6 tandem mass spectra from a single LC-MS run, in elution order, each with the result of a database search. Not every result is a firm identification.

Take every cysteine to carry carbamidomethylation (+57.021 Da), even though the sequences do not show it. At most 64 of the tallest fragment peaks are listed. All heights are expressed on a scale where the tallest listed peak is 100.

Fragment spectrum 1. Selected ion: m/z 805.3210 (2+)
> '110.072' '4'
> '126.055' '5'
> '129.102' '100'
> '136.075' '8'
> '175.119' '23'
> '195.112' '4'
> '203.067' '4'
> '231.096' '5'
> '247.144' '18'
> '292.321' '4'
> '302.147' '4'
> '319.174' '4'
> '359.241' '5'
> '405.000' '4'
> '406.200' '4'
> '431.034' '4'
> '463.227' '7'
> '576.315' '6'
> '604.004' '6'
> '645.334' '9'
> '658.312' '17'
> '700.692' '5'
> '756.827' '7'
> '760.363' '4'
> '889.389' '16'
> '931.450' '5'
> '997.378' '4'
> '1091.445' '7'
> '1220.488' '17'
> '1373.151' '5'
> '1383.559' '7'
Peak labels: y1 +R = 175.119 | y3 +SG = 319.174 | y4 +S = 406.200 | y5 +G = 463.227 | y6 +L = 576.315 | y3-17 = 302.147 | y7-98 = 645.334 | y8-98 = 760.363 | y9-98 = 889.389 | y11-98 = 1091.445 | y12-98 = 1220.488 | y13-98 = 1383.559 | imm(Y) = 136.075
Candidate sequences:
1. KYESDEDS(+79.97)LGSSGR, probability 0.98
Matched intensity: 36%
Organism: Homo sapiens
Residues whose order the peaks leave open: K1-S8, S12-G13

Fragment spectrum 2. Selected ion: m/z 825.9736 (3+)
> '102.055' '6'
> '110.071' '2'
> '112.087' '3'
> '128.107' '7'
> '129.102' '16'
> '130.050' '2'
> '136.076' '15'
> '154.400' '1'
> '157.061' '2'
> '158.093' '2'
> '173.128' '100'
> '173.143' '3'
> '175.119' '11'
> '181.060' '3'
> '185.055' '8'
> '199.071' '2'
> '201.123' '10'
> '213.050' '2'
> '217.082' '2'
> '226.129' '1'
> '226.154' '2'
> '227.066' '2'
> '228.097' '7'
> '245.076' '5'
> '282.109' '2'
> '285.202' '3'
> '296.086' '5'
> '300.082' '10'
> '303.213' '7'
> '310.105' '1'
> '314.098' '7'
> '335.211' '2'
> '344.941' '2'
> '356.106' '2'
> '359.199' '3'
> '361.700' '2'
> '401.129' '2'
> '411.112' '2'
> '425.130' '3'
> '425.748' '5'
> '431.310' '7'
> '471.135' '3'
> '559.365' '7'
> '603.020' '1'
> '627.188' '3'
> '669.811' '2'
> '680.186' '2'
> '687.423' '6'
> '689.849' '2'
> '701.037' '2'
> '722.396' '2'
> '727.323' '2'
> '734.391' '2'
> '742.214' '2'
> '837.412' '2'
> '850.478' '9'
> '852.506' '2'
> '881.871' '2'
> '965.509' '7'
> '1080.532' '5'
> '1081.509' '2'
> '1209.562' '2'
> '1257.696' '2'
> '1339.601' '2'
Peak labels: y2 +RK = 303.213 | y3 +K = 431.310 | y4 +Q = 559.365 | y5 +Q = 687.423 | y6 +Y = 850.478 | y6^2+ = 425.748 | y7 +D = 965.509 | y8 +D = 1080.532 | y9 +E = 1209.562 | y10^2+ +E = 669.811 | y11^2+ +D = 727.323 | b2 +SL = 201.123 | y1-18 = 129.102 | y2-18 = 285.202 | a2 = 173.128 | DE-28 internal = 217.082 | DE-18 internal = 227.066 | DE internal = 245.076 | imm(E) = 102.055 | imm(R-17) = 112.087 | imm(Y) = 136.076
Candidate sequences:
1. SLDS(+79.97)DES(+79.97)EDEEDDYQQKRK, probability 0.85
2. S(+79.97)LDS(+79.97)DESEDEEDDYQQKRK, probability 0.05
3. S(+79.97)LDSDES(+79.97)EDEEDDYQQKRK, probability 0.05
The peaks do not settle the modification site.
Matched intensity: 64%
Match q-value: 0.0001
Organism: Homo sapiens
Residues whose order the peaks leave open: S1-L2, D3-E8, R18-K19

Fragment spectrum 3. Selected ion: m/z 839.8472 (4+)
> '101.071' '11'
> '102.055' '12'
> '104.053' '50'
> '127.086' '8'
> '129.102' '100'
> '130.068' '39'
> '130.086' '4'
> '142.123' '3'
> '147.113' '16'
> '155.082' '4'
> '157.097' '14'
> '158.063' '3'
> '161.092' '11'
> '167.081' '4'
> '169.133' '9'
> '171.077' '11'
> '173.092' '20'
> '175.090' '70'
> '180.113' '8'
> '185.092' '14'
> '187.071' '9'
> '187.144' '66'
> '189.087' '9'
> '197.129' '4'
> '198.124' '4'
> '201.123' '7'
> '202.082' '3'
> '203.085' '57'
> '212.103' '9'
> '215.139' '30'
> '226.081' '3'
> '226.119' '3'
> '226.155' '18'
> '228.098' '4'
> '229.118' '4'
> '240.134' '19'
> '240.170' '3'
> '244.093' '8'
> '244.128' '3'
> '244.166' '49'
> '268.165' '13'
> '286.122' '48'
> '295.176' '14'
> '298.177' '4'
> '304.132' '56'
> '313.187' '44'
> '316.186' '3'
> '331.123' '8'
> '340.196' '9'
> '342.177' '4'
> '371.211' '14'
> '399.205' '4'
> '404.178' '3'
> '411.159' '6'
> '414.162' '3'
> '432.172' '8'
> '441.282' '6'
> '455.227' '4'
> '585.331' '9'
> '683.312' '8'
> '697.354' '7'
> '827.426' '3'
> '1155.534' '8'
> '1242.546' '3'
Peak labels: y1 +K = 147.113 | y2 +P = 244.166 | y3 +S(+79.97) = 411.159 | y6 +GSK = 683.312 | b2 +MA = 203.085 | b3 +T = 304.132 | y1-18 = 129.102 | y1-17 = 130.086 | y2-18 = 226.155 | y3-98 = 313.187 | y3-98^2+ = 157.097 | y4-98 = 441.282 | y6-98 = 585.331 | b3-18 = 286.122 | b4-18 = 399.205 | a2 = 175.090 | AT-18 internal = 155.082 | AT internal = 173.092 | GE internal = 187.071 | TL-28 internal = 187.144 | TL-18 internal = 197.129 | DL-28 internal = 201.123 | PN internal = 212.103 | TL internal = 215.139 | GGE-18 internal = 226.081 | DL internal = 229.118 | GGE internal = 244.093 | KD internal = 244.128 | TLT-18 internal = 298.177 | TLT internal = 316.186 | KPN internal = 340.196 | PNKD internal = 455.227 | PNKDLE internal = 697.354 | imm(Q) = 101.071 | imm(E) = 102.055 | imm(M) = 104.053
Candidate sequences:
1. MATLTS(+79.97)GGEKPNKDLESCSDDDNQGSKS(+79.97)PK, probability 0.35
2. MATLTSGGEKPNKDLES(+79.97)CSDDDNQGSKS(+79.97)PK, probability 0.20
3. MATLTSGGEKPNKDLESCS(+79.97)DDDNQGSKS(+79.97)PK, probability 0.20
4. MATLT(+79.97)SGGEKPNKDLESCSDDDNQGSKS(+79.97)PK, probability 0.15
The peaks do not settle the modification site.
Organism: Homo sapiens

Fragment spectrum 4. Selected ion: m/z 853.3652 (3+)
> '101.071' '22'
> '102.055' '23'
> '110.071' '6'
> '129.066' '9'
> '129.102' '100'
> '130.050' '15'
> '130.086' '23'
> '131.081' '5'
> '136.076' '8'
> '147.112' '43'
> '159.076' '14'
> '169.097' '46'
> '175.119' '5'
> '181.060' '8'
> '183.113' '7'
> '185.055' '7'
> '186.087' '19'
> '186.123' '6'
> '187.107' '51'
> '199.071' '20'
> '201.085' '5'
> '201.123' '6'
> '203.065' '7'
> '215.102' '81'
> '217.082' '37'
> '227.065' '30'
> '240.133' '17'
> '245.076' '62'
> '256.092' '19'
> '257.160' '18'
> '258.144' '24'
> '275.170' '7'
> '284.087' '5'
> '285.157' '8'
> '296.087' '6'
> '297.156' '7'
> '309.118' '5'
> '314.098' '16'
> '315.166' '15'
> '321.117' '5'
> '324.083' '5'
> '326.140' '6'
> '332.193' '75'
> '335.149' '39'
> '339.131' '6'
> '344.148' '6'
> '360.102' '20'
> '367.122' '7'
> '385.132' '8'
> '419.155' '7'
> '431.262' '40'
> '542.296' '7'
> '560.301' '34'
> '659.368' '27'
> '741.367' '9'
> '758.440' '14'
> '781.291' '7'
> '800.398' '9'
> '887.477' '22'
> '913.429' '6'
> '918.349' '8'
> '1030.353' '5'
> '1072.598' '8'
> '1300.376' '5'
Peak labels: y1 +K = 147.112 | y2 +Q = 275.170 | y3 +G = 332.193 | y4 +V = 431.262 | y5 +E = 560.301 | y6 +V = 659.368 | y7 +V = 758.440 | y8 +E = 887.477 | y10 +GK = 1072.598 | b2 +VD = 215.102 | b3 +E = 344.148 | y1-18 = 129.102 | y1-17 = 130.086 | y2-18 = 257.160 | y2-17 = 258.144 | y3-17 = 315.166 | y5-18 = 542.296 | y15-98^2+ = 800.398 | b3-18 = 326.140 | a2 = 187.107 | SA-28 internal = 131.081 | SA internal = 159.076 | DS-18 internal = 185.055 | GQ internal = 186.087 | GK internal = 186.123 | DT-18 internal = 199.071 | AE internal = 201.085 | DS internal = 203.065 | DT internal = 217.082 | DE-18 internal = 227.065 | DE internal = 245.076 | VGQ internal = 285.157 | DED internal = 360.102 | imm(Q) = 101.071 | imm(E) = 102.055
Candidate sequences:
1. VDEDSAEDTQS(+79.97)NDGKEVVEVGQK, probability 0.70
2. VDEDSAEDT(+79.97)QSNDGKEVVEVGQK, probability 0.20
The peaks do not settle the modification site.
Organism: Homo sapiens

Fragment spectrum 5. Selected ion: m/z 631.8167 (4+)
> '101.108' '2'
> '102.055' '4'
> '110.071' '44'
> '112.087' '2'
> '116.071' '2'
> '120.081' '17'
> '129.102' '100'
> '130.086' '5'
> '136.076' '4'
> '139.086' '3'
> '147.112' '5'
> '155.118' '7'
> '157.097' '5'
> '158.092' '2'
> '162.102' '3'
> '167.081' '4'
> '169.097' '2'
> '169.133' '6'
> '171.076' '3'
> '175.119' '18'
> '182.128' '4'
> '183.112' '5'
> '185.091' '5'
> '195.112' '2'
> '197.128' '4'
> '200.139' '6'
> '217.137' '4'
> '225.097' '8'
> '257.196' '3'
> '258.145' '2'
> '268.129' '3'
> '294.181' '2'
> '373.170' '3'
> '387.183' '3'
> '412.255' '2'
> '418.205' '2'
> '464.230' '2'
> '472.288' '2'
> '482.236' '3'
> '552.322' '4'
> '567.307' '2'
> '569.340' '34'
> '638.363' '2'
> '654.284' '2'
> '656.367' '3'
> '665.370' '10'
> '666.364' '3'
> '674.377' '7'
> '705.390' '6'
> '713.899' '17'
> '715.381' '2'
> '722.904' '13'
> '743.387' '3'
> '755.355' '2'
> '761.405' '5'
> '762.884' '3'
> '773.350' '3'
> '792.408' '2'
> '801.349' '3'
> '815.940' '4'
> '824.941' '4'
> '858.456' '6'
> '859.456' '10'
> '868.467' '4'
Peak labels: y1 +R = 175.119 | y4 +PSL = 472.288 | y5 +P = 569.340 | y14^2+ = 762.884 | b2 +KA = 200.139 | y1-17 = 158.092 | y6-98 = 638.363 | y11-98^2+ = 567.307 | y13-98^2+ = 665.370 | y14-98^2+ = 713.899 | y16-98^2+ = 815.940 | y17-98^2+ = 859.456 | b2-18 = 182.128 | b2-17 = 183.112 | b9-18^2+ = 418.205 | a1 = 101.108 | PS-28 internal = 157.097 | PS-18 internal = 167.081 | AP internal = 169.097 | PV-28 internal = 169.133 | PS internal = 185.091 | PP internal = 195.112 | PV internal = 197.128 | SH internal = 225.097 | PPV internal = 294.181 | PSTS internal = 373.170 | imm(H) = 110.071 | imm(R-17) = 112.087 | imm(F) = 120.081
Candidate sequences:
1. KAPSTSHSGFPPVANGPRS(+79.97)PPSLR, probability 0.60
2. KAPS(+79.97)TSHSGFPPVANGPRSPPSLR, probability 0.10
3. KAPSTS(+79.97)HSGFPPVANGPRSPPSLR, probability 0.10
4. KAPSTSHS(+79.97)GFPPVANGPRSPPSLR, probability 0.10
The peaks do not settle the modification site.
Organism: Homo sapiens

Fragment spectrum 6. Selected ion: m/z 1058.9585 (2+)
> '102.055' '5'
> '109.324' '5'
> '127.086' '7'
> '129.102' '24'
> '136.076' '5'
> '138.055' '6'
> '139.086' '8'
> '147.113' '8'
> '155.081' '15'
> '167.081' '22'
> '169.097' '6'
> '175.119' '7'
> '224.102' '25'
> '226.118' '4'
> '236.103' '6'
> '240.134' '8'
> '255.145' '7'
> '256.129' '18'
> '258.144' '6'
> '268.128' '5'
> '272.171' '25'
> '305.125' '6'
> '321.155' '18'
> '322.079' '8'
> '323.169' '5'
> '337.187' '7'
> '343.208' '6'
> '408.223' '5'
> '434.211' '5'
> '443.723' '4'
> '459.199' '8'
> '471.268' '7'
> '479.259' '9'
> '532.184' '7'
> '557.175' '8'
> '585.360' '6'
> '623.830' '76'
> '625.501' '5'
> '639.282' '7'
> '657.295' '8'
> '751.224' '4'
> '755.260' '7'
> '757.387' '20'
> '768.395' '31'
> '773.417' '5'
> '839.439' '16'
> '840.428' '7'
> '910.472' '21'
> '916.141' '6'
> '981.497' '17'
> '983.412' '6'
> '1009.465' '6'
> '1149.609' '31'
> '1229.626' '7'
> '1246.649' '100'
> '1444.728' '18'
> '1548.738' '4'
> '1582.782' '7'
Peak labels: y1 +R = 175.119 | y2 +P = 272.171 | y3 +A = 343.208 | y4 +Q = 471.268 | y7 +PAE = 768.395 | y8 +A = 839.439 | y9 +A = 910.472 | y12 +PAA = 1149.609 | y13 +P = 1246.649 | y13^2+ = 623.830 | b2 +GP = 155.081 | b3 +S(+79.97) = 322.079 | y2-17 = 255.145 | y13-17 = 1229.626 | y16-98^2+ = 757.387 | b3-98 = 224.102 | b4-98 = 321.155 | a2 = 127.086 | PA internal = 169.097 | PAA internal = 240.134 | PPAA internal = 337.187 | PPAAA internal = 408.223 | PPAAAA internal = 479.259 | imm(E) = 102.055
Candidate sequences:
1. GPS(+79.97)PSS(+79.97)PTPPAAAAPAEQAPR, probability 0.90
2. GPS(+79.97)PS(+79.97)SPTPPAAAAPAEQAPR, probability 0.05
The peaks do not settle the modification site.
Matched intensity: 63%
Organism: Homo sapiens
Residues whose order the peaks leave open: G1-P2, P4-T8, P10-A12, P15-E17

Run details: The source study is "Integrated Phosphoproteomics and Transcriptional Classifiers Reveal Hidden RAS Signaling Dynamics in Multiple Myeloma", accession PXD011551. The analysed material came from Homo sapiens. Recorded for this sample: health: multiple myeloma; strain: MM.1S; extract: phosphopeptide enrichment (Fe3+-IMAC). Enzyme: trypsin. These are HCD spectra acquired on Q Exactive Plus.